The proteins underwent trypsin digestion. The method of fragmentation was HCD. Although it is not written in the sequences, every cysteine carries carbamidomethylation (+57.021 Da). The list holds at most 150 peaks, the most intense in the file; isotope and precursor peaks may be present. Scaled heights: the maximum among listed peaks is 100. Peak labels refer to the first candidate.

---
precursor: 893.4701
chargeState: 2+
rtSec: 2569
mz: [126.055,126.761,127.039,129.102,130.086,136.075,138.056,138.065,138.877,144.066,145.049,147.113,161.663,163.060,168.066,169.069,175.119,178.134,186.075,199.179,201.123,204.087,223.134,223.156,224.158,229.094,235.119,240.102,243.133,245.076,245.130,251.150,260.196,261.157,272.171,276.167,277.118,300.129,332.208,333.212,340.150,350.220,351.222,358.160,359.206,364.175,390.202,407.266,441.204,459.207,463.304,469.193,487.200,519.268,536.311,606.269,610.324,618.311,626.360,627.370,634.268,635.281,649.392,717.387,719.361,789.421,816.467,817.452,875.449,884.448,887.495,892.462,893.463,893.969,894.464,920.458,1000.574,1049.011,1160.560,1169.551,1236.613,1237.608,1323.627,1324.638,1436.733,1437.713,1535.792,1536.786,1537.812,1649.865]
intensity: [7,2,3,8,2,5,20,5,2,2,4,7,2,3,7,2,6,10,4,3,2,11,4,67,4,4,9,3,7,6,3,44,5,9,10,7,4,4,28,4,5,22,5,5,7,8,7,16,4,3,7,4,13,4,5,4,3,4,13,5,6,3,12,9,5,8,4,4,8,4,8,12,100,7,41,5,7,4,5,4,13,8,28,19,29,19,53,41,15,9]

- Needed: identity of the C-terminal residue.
  R (arginine).

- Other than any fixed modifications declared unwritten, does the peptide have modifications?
  No.

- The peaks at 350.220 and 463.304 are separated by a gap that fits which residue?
  The gap amounts to 113.084; the matching residue is leucine or isoleucine (L/I) at residue mass 113.084.

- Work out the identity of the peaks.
    136.075 imm. Y
  175.119 y1
  201.123 LS internal
  223.156 a2
  224.158 a2 isotope
  251.150 b2
  332.208 b3-18
  333.212 b3-18 isotope
  350.220 b3
  351.222 b3 isotope
  359.206 y3
  463.304 b4
  626.360 y6
  789.421 y7
  884.448 precursor-18^2+
  920.458 y8
  1160.560 b11
  1236.613 y12
  1237.608 y12 isotope
  1323.627 y13
  1324.638 y13 isotope
  1436.733 y14
  1535.792 y15
  1536.786 y15 isotope

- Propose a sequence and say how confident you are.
  HIVLSGGTTMYPGLPSR
How sure: confident
Competing matches: none found

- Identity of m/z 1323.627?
  m/z 1323.627 is identified as y13, representing the last 13 residues (SGGTTMYPGLPSR), charge 1+.